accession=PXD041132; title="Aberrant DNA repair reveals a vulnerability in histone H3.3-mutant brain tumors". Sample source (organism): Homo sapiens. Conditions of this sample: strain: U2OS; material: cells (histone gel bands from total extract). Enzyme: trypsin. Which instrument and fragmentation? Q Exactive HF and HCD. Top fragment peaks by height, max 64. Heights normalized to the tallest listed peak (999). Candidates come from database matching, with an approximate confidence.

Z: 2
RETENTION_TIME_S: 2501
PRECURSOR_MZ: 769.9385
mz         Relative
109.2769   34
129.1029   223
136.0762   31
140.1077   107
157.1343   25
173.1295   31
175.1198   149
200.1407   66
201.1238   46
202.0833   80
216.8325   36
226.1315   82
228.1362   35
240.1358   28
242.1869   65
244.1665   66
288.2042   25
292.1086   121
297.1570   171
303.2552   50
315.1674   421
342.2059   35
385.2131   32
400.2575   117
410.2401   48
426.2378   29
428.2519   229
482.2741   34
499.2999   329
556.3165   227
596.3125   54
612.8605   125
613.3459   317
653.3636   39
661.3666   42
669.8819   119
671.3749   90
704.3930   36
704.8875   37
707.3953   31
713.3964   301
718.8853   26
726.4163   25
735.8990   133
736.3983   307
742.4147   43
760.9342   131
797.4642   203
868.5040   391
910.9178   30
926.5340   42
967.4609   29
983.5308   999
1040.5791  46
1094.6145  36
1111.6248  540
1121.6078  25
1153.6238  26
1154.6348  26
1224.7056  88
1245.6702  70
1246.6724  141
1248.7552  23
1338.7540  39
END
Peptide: ISNLKDAK[Propionyl]NPNLR
ID confidence: 90%
Alternatives: none
PTMs: propionylation on K8
Chemical formula: C66H115N21O21
Theoretical neutral mass: 1537.8576 Da
Error: +3.1 ppm
Explained intensity: 76%
Backbone bonds with an ion: 11 of 12
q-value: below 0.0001
Organism: Homo sapiens
Precursor neutral mass: 1537.862 Da
Stretches of unproven order: P10-N11
Peak identities: 173.1295 is a(2)+ | 175.1198 is y(1)+ | 200.1407 is NL-CO internal | 201.1238 is b(2)+ | 202.0833 is SN internal | 228.1362 is NL internal | 242.1869 is LK internal | 288.2042 is y(2)+ | 297.1570 is b(3)-H2O+ | 315.1674 is b(3)+ | 400.2575 is a(4)+ | 410.2401 is b(4)-H2O+ | 426.2378 is y(7)-NH3++ | 428.2519 is b(4)+ | 482.2741 is y(4)-NH3+ | 499.2999 is y(4)+ | 556.3165 is y(9)++ | 596.3125 is y(5)-NH3+ | 612.8605 is y(10)++ | 613.3459 is y(5)+ | 653.3636 is b(6)-H2O+ | 661.3666 is y(11)-NH3++ | 669.8819 is y(11)++ | 671.3749 is b(6)+ | 704.3930 is y(12)-H2O++ | 704.8875 is y(12)-NH3++ | 713.3964 is y(12)++ | 742.4147 is b(7)+ | 760.9342 is prec-H2O++ | 797.4642 is y(6)+ | 868.5040 is y(7)+ | 926.5340 is b(8)+ | 983.5308 is y(8)+ | 1040.5791 is b(9)+ | 1111.6248 is y(9)+ | 1224.7056 is y(10)+ | 1338.7540 is y(11)+